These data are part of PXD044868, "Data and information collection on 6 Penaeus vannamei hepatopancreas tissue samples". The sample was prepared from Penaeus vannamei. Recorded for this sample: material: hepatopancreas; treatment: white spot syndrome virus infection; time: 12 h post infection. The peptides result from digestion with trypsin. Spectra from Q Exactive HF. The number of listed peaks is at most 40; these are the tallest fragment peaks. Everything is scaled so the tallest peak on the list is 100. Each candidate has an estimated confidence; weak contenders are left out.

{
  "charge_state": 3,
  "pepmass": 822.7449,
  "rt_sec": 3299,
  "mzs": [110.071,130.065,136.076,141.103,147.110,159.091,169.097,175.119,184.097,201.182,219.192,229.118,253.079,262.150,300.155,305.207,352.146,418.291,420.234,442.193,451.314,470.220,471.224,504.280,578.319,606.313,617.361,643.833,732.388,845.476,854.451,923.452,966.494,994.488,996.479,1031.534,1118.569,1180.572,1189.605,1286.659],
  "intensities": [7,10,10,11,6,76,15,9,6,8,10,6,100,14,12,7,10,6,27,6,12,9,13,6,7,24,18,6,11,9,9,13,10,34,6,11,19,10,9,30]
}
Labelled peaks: y1 175.12, y2 262.15, y4 504.28, y5 617.36, y6 732.39, y7 845.48, y9 1031.53, y10 1118.57, y11 1189.61, y12 1286.66, y12++ 643.83, b2 606.31, b5 923.45, b6 994.49, b7 1180.57, a2 578.32, a6 966.49, PA-CO internal 141.10, PA internal 169.10, ID internal 229.12, GEI internal 300.16, PASGE internal 442.19, imm Y 136.08, imm W 159.09
What it could be:
- (+304.21)-N(+0.98)WPYGAWPASGEIDILESR (0.99)
Elemental formula: C106[13C]7H164N27[15N]O34; Explained intensity: 61%; Cleavages seen: 13 of 18; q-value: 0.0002; Precursor neutral mass: 2465.213 Da; Stretches of unproven order: N1-W2, P3-G5, G11-E12, L16-E17